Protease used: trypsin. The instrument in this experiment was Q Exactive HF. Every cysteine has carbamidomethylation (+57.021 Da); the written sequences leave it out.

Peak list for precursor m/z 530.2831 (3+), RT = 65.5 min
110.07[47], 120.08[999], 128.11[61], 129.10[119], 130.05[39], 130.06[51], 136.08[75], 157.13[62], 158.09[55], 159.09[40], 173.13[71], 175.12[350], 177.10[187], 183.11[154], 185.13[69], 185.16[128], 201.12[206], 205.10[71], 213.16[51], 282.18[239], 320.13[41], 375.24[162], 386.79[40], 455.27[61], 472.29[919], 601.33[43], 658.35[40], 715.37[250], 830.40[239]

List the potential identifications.
VTVIAAGFDGGEPSLR, 99%

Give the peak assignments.
120.08,F immonium
157.13,internal-IA-CO
158.09,y_1-NH3
173.13,a_2
175.12,y_1
177.10,internal-GF-CO
183.11,b_2-H2O
185.13,internal-IA
185.16,internal-VI-CO
201.12,b_2
205.10,internal-GF
213.16,internal-VI
282.18,b_3-H2O
320.13,internal-GFD
375.24,y_3
455.27,y_4-NH3
472.29,y_4
601.33,y_5
658.35,y_6
715.37,y_7
830.40,y_8

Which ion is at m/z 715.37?
m/z: 715.37 | Ion: y_7 | Description: the last 7 residues (GGEPSLR), charge 1+